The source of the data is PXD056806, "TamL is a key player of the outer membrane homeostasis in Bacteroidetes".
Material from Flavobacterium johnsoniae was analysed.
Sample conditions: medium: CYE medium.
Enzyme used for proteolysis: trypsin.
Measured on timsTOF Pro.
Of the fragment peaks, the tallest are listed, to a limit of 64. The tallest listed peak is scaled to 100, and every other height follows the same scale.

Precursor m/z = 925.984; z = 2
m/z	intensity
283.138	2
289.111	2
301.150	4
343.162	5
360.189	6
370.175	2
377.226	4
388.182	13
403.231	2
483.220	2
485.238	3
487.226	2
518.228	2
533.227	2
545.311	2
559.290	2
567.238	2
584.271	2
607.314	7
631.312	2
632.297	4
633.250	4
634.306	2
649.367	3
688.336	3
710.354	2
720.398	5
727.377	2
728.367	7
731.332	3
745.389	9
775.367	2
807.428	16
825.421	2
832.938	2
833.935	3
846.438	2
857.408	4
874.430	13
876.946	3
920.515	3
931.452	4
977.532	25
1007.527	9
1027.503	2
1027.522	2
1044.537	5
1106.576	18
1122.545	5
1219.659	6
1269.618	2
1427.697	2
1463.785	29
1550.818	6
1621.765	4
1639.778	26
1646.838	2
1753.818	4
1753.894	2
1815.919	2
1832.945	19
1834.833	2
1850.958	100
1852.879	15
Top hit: VSNSPFLEGISITEMVK
Confidence in the match: high
Monoisotopic mass: 1849.9496 Da
Intensity explained: 68%
Backbone bonds with an ion: 12 of 16
Protein: UspA domain protein (Fjoh_1627, A5FJF6)
Measured neutral mass: 1849.953 Da
Order not shown by the fragments: V1-S2, T13-E14, M15-K17
Assignments: 283.138 -> b3-H2O | 301.150 -> b3 | 360.189 -> a4 | 370.175 -> b4-H2O | 377.226 -> y3 | 388.182 -> b4 | 485.238 -> b5 | 607.314 -> y5 | 632.297 -> b6 | 720.398 -> y6 | 727.377 -> b7-H2O | 728.367 -> b7-NH3 | 745.389 -> b7 | 807.428 -> y7 | 832.938 -> y15++ | 846.438 -> a8 | 857.408 -> b8-NH3 | 874.430 -> b8 | 920.515 -> y8 | 931.452 -> b9 | 977.532 -> y9 | 1027.503 -> b10-NH3 | 1044.537 -> b10 | 1106.576 -> y10 | 1219.659 -> y11 | 1463.785 -> y13 | 1550.818 -> y14 | 1646.838 -> y15-H2O | 1850.958 -> parent
Likely interfering peptide: VNPDGTFDPNFFVDLR (2+), giving 403.231 -> y3 | 483.220 -> b5 | 584.271 -> b6 | 649.367 -> y5 | 731.332 -> b7 | 1007.527 -> y8 | 1427.697 -> y12 | 1639.778 -> y14 | 1753.818 -> y15